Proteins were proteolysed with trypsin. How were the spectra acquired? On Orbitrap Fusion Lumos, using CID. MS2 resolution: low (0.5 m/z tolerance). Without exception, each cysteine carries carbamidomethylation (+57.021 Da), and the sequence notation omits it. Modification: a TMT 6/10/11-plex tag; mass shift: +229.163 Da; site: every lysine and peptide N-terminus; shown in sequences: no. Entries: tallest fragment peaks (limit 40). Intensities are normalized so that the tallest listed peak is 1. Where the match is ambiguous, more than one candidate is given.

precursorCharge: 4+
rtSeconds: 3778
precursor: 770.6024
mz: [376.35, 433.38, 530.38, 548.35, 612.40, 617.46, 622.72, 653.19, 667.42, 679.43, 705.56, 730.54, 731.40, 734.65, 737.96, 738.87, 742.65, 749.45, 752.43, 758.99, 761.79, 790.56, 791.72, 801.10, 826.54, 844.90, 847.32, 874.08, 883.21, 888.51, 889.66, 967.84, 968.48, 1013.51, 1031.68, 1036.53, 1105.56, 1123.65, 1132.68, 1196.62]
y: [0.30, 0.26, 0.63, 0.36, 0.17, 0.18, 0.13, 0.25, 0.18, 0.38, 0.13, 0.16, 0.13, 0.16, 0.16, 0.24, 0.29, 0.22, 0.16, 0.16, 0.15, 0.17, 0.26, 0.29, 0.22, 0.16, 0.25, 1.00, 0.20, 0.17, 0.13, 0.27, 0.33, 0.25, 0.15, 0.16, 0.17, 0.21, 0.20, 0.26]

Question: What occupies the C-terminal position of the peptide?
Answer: The residue is lysine (K).

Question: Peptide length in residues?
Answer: A total of 23 residues.

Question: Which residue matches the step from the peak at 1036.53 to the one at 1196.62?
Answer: Delta = 160.09; match: cysteine (C) with carbamidomethylation (residue mass 160.03).

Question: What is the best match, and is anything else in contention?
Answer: NNFTCVACHPTEDCIASGHMDGK [firm, 99%]

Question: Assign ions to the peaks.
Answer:
| m/z | ion |
|---|---|
| 376.35 | y1 |
| 433.38 | y2 |
| 548.35 | y3 |
| 679.43 | y4 |
| 1031.68 | y8 |
| 874.08 | y14++ |
| 738.87 | y18+++ |
| 1036.53 | b7 |
| 1196.62 | b8 |
| 667.42 | b9++ |
| 888.51 | b13++ |
| 968.48 | b14++ |
| 1132.68 | b18++ |
| 530.38 | y3-H2O |
| 1123.65 | b18-H2O++ |
| 1013.51 | y16-H2O++ or y8-H2O |

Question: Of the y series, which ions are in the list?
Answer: y1, y2, y3, y4, y8, y14 and y18.

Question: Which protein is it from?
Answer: WD repeat-containing protein 75 (WDR75, Q8IWA0), residues 204 to 226.

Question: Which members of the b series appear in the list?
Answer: b7, b8, b9, b13, b14 and b18.

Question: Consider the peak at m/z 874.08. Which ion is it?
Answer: m/z 874.08: y14++, the last 14 residues (PTEDCIASGHMDGK), charge 2+.